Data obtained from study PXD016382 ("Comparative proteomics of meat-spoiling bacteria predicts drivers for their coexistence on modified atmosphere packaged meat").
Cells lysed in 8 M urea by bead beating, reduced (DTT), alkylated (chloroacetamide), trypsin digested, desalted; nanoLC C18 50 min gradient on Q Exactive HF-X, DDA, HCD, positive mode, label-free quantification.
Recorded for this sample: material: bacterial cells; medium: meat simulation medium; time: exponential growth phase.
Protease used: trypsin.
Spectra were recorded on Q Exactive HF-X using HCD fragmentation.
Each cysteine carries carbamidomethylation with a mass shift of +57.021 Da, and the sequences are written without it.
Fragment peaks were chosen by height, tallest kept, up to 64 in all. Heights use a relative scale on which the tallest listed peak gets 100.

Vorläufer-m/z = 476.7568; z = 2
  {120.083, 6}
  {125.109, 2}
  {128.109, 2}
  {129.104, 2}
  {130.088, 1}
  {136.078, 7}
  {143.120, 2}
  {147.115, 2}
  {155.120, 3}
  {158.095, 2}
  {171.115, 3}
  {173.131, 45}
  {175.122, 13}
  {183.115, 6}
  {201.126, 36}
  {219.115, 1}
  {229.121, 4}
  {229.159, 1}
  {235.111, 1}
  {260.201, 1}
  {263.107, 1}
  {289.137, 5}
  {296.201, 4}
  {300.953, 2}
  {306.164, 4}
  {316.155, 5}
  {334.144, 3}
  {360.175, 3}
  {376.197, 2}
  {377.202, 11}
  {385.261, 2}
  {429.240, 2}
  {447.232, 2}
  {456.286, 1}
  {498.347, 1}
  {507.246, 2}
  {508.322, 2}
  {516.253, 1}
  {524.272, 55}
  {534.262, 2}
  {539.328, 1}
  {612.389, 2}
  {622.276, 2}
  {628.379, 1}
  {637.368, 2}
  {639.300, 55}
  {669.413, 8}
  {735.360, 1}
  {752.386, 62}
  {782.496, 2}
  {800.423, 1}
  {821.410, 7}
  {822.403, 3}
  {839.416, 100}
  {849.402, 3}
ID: ISLDFAMR
Certainty: 99%
Modifications: none | Calculated monoisotopic mass: 951.4848 Da | Precursor mass error: +15.0 ppm | Matched intensity: 88% | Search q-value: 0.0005 | Observed mass: 951.499 Da | Order taken from the database: none
Peaks accounted for: 120.083: Imm-F | 158.095: y1-NH3 | 173.131: a2 | 175.122: y1 | 183.115: b2-H2O | 201.126: b2 | 219.115: int. FA | 229.121: int. LD | 235.111: int. DF-CO | 263.107: int. DF | 289.137: y2-NH3 | 296.201: b3-H2O | 306.164: y2 | 316.155: int. SLD | 334.144: int. DFA | 360.175: y3-NH3 | 377.202: y3 | 429.240: b4 | 447.232: int. LDFA | 507.246: y4-NH3 | 524.272: y4 | 622.276: y5-NH3 | 639.300: y5 | 735.360: y6-NH3 | 752.386: y6 | 821.410: y7-H2O | 839.416: y7